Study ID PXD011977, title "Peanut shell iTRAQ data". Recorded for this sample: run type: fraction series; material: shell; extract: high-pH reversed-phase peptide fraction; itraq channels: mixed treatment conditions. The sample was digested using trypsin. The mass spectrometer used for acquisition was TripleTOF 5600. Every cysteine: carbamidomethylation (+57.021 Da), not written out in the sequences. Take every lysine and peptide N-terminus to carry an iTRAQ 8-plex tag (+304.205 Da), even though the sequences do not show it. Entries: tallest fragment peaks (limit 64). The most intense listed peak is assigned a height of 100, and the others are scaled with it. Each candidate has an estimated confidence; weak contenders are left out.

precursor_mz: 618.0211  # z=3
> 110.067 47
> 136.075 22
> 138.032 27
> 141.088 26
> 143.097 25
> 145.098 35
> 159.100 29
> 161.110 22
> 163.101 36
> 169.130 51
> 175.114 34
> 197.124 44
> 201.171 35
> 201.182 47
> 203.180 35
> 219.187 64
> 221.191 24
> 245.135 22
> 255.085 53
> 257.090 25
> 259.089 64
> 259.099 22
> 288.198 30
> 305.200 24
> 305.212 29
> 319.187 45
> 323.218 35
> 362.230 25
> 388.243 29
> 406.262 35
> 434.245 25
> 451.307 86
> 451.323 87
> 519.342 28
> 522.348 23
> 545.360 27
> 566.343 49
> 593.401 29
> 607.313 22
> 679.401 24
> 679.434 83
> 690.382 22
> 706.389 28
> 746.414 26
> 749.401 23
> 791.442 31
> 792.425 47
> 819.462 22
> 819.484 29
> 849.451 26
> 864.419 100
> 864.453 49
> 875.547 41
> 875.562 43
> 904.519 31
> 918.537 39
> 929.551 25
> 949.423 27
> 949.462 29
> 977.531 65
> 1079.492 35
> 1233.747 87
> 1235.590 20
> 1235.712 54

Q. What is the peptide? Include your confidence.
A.
* TIDN(deam)DIPVIDK (prob. 98%)

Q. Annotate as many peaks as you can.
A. 451.323 [y1 +K] | 566.343 [y2 +D] | 679.434 [y3 +I] | 875.547 [y5 +PV] | 406.262 [b1 +T] | 519.342 [b2 +I] | 749.401 [b4 +DN(deam)] | 864.419 [b5 +D] | 305.212 [cleaved tag]

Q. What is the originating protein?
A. ATP-dependent 6-phosphofructokinase (PFK, A0A445D399), residues 269 to 279 (other genes whose proteins hold it: 2).

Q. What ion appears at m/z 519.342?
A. The signal at m/z 519.342 corresponds to b2, namely the first 2 residues (TI), charge 1+.